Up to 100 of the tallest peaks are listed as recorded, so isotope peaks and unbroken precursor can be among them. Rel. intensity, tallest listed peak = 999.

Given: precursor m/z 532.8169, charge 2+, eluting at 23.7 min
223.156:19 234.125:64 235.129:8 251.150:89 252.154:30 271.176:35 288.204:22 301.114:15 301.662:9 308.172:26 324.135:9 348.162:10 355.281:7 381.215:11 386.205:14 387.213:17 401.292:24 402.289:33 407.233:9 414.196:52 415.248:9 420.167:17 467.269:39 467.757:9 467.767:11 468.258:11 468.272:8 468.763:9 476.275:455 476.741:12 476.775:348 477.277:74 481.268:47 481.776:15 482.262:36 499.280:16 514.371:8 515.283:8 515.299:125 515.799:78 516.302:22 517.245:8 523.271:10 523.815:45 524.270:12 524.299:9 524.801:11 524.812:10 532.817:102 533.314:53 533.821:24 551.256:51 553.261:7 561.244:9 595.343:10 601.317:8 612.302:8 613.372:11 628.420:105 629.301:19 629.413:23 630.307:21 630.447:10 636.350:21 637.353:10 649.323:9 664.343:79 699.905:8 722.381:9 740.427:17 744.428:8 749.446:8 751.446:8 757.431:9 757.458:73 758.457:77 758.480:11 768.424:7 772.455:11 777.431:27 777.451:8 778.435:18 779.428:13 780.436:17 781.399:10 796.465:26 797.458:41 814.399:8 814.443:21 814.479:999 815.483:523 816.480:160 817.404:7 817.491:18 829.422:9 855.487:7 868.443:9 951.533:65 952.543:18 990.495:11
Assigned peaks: 288.204 y2 +IR, 401.292 y3 +I, 514.371 y4 +I, 628.420 y5 +N, 757.458 y6 +E, 814.479 y7 +G, 951.533 y8 +H, 476.275 y8^2+, 251.150 b2 +LH, 308.172 b3 +G, 551.256 b5 +EN, 664.343 b6 +I, 777.431 b7 +I, 271.176 y2-NH3, 740.427 y6-NH3, 796.465 y7-H2O, 797.458 y7-NH3, 467.269 y8-H2O^2+, 467.757 y8-NH3^2+, 223.156 a2, 636.350 a6, 523.815 precursor-H2O^2+, 524.299 precursor-NH3^2+, 532.817 precursor^2+, 301.114 internal GEN, 414.196 internal GENI, 252.154 b2 13C, 467.767 y8-H2O^2+ 13C, 468.272 y8-H2O^2+ 13C2, 476.775 y8^2+ 13C, 477.277 y8^2+ 13C2, 533.314 precursor^2+ 13C, 533.821 precursor^2+ 13C2, 637.353 a6 13C, 778.435 b7 13C, 815.483 y7 13C, 816.480 y7 13C2, 817.491 y7 13C3, 952.543 y8 13C
Matches:
1. LHGENIIIR 99%
Modifications: none
Backbone bonds with an ion: 7 of 8
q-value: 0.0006
Observed mass: 1063.619 Da
Stretches of unproven order: I8-R9

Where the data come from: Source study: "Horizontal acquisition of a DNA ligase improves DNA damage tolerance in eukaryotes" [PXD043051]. Sample species: Adineta vaga. The sample: material: whole animal soluble protein extract. enzyme=trypsin. Note that the instrument was timsTOF Pro.